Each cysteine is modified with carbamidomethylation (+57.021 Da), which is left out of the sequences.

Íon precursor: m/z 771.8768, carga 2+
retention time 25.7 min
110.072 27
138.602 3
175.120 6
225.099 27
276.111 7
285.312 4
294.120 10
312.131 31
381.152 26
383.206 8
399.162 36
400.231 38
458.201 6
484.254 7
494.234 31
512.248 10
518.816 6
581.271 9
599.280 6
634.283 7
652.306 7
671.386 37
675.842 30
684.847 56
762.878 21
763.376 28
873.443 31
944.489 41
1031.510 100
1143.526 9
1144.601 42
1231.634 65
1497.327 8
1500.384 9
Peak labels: H immonium = 110.072 | y1 = 175.120 | int SH = 225.099 | b3-H2O = 294.120 | b3 = 312.131 | b4-H2O = 381.152 | y3-NH3 = 383.206 | b4 = 399.162 | y3 = 400.231 | a5 = 484.254 | b5-H2O = 494.234 | b5 = 512.248 | b6-H2O = 581.271 | b6 = 599.280 | b7-H2O = 652.306 | y6 = 671.386 | y13-H2O++ = 675.842 | y13++ = 684.847 | precursor-H2O++ = 762.878 | precursor-NH3++ = 763.376 | y8 = 873.443 | y9 = 944.489 | y10 = 1031.510 | b12 = 1143.526 | y11 = 1144.601 | y12 = 1231.634
Proposed peptide: SSHSLSASDTGLPQR
Reliability: 99%
Lower-ranked matches: none
Molecular formula: C62H103N21O25 | Precursor error: -2.8 ppm | From protein: 3-phosphoinositide-dependent protein kinase 1 (PDPK1, O15530) | Protein positions: 393-407 | Measured neutral mass: 1541.739 Da

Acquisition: The biological source of the sample is Homo sapiens. Which fragmentation method? HCD.